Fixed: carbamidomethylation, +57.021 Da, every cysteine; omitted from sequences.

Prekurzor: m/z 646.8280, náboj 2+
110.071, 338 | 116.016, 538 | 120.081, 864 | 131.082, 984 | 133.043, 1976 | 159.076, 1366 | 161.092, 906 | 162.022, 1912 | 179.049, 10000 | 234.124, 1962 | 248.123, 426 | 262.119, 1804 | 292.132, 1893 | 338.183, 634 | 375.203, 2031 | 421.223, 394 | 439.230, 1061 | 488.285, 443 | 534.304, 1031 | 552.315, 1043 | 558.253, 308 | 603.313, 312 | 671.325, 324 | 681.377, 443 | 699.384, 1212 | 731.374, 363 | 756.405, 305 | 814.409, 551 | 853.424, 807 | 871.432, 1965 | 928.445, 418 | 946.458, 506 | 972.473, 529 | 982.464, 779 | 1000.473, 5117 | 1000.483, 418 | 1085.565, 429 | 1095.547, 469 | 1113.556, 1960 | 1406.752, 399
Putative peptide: NFILDQTNVSAA - almost certain, 99%
Mods: none
Formula: C56H89N15O20
Precursor mass error: +0.5 ppm
Matched intensity: 22%
Source protein: Heterogeneous nuclear ribonucleoprotein U (HNRNPU, Q00839)
Organism: Homo sapiens
Neutral mass: 1291.641 Da
What each peak is:
- b3, 375.203
- a2, 234.124
- b2, 262.119
- y2, 161.092
- imm(F), 120.081
- b7-H2O, 814.409
- b8, 946.458
- b4, 488.285
- y3, 248.123
- b8-H2O, 928.445
- b6, 731.374
- b5, 603.313

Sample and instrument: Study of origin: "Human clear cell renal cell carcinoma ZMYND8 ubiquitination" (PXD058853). Organism: Homo sapiens. Conditions of this sample: strain: HEK293T; material: cell lysate immunoprecipitate; genotype: overexpression of tagged ZMYND8, ubiquitin and SPOP. Protein cleavage by trypsin. MS/MS acquired on LTQ Orbitrap Elite. Processing: isotope clusters collapsed and converted to charge 1; other peaks left as measured.